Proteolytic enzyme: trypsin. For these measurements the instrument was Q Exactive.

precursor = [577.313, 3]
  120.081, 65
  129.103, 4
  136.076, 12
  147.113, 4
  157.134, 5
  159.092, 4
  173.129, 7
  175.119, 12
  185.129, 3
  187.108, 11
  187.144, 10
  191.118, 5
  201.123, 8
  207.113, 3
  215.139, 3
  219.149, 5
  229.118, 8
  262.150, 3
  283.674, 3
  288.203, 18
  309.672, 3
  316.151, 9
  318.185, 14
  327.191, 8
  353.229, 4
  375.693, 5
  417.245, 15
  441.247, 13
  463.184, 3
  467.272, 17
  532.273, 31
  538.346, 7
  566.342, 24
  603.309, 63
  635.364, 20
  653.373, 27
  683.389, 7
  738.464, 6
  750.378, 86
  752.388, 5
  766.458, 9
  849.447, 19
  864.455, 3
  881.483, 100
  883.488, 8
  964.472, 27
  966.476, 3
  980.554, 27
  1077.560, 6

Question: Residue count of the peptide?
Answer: It has 15 residues.

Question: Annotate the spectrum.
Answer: y1 (175.119), y2 (288.203), y3 (417.245), y4 (532.273), y5 (603.309), y6 (750.378), y6 2+ (375.693), y7 (849.447), y8 (964.472), y9 (1077.560), b3 (353.229), b4 (467.272), b5 (566.342), b5 2+ (283.674), b6 (653.373), b6 2+ (327.191), b7 (766.458), b8 (881.483), b8 2+ (441.247), b9 (980.554), b6-H2O (635.364), b6-H2O 2+ (318.185), b8-NH3 (864.455), a5 (538.346), a7 (738.464), int(SL-CO) (173.129), int(VS) (187.108), int(SL) (201.123), int(LD) (229.118), int(SLD) (316.151), int(FADE) (463.184), F immonium (120.081)

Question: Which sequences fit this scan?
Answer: RPVNVSLDVFADEIR
Probability: 0.99
Alternatives: none in contention

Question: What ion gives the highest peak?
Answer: The peak at m/z 881.483 belongs to b8, i.e. the first 8 residues (RPVNVSLD), charge 1+.

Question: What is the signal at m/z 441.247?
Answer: m/z 441.247, ion b8 2+, the first 8 residues (RPVNVSLD), charge 2+.

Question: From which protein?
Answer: Potassium voltage-gated channel subfamily A member 5 (Kcna5, Q61762), residues 178 to 192.